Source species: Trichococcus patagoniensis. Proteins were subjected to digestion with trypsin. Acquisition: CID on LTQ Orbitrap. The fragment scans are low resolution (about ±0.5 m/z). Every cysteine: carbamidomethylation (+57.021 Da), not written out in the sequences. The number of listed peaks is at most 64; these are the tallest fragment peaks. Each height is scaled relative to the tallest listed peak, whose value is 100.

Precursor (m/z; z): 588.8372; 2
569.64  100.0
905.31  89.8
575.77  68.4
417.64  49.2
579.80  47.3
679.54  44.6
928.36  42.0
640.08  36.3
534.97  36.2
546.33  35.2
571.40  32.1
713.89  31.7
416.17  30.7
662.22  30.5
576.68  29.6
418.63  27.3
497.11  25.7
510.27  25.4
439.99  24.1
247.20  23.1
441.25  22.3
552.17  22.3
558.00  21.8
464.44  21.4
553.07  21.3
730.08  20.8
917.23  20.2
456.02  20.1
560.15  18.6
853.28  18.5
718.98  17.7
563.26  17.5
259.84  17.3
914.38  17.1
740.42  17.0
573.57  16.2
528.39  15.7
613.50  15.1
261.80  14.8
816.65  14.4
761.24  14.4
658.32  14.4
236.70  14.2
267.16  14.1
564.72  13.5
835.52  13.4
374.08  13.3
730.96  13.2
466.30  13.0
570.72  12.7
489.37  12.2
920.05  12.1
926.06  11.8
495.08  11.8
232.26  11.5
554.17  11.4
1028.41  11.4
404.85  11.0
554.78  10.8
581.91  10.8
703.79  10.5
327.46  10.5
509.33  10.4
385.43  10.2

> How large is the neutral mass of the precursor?
The m/z less the proton mass (1.00728), all multiplied by 2, is 1175.660 Da.

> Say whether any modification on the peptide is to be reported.
No, there is none to report.

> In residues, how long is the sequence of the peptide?
Residue count: 12.

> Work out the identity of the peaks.
416.17  y4+
563.26  y5+
662.22  y6+
905.31  y9+
761.24  b8+
917.23  b10+
439.99  b5-H2O+
497.11  b6-H2O+
579.80  precursor-H2O++

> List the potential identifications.
TGLGEGVFGVIK (99%)

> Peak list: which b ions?
b8 and b10.

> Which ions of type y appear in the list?
y4, y5, y6 and y9.